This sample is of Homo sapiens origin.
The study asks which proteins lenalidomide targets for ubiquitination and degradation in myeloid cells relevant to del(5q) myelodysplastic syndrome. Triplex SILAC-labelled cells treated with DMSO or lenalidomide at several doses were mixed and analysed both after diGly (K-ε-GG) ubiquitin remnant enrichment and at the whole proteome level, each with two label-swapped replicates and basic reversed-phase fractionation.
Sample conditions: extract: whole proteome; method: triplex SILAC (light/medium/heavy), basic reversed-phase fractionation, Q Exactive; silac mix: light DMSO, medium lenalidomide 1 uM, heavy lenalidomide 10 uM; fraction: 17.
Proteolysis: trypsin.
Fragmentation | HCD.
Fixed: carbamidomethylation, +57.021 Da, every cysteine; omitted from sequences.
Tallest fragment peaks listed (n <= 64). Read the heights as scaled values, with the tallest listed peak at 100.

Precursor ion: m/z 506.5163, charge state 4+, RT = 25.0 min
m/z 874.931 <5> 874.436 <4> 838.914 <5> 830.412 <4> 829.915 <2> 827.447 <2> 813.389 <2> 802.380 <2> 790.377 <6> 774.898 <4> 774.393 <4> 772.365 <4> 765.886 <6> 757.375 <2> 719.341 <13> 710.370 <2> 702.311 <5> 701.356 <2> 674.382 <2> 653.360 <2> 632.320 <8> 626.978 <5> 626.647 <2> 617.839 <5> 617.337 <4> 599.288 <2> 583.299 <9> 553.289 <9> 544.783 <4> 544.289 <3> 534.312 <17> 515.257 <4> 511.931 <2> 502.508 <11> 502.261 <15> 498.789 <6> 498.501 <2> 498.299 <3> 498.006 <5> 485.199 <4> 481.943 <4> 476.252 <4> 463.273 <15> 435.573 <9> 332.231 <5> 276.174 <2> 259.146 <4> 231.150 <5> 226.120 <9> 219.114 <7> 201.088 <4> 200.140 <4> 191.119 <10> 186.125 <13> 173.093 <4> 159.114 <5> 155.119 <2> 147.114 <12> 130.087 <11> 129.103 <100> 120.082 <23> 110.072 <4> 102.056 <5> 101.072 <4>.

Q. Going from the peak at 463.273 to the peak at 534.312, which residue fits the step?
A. The residue matching the gap of 71.039 is alanine (A), residue mass 71.037.

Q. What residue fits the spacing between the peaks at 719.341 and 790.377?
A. The gap is 71.036, which matches alanine (A), residue mass 71.037.

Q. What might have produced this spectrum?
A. KFAEQDAKEEANKAMGKK [0.99]

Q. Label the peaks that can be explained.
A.
  147.114 y1
  332.231 y3
  463.273 y4
  534.312 y5
  553.289 y10^2
  617.337 y11^2
  435.573 y12^3
  710.370 y13^2
  774.393 y14^2
  838.914 y15^2
  874.436 y16^2
  583.299 y16^3
  632.320 y17^3
  276.174 b2
  476.252 b4
  719.341 b6
  790.377 b7
  874.931 b16^2
  129.103 y1-18
  130.087 y1-17
  544.289 y10-18^2
  544.783 y10-17^2
  701.356 y13-18^2
  765.886 y14-17^2
  829.915 y15-18^2
  830.412 y15-17^2
  259.146 b2-17
  702.311 b6-17
  772.365 b7-18
  515.257 b9-18^2
  502.261 parent-17^4
  173.093 int AE-28
  186.125 int GK
  191.119 int FA-28
  200.140 int AK
  201.088 int AE
  219.114 int FA
  101.072 immonium Q
  102.056 immonium E
  120.082 immonium F
  502.508 parent-17^4 M+1
  617.839 y11^2 M+1
  774.898 y14^2 M+1

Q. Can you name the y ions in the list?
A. y1, y3, y4, y5, y10, y11, y12, y13, y14, y15, y16 and y17.

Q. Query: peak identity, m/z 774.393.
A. The peak at m/z 774.393 belongs to y14^2, i.e. the last 14 residues (QDAKEEANKAMGKK), charge 2+.

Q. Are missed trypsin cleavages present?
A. The count is 4, after K1, K8, K13 and K17.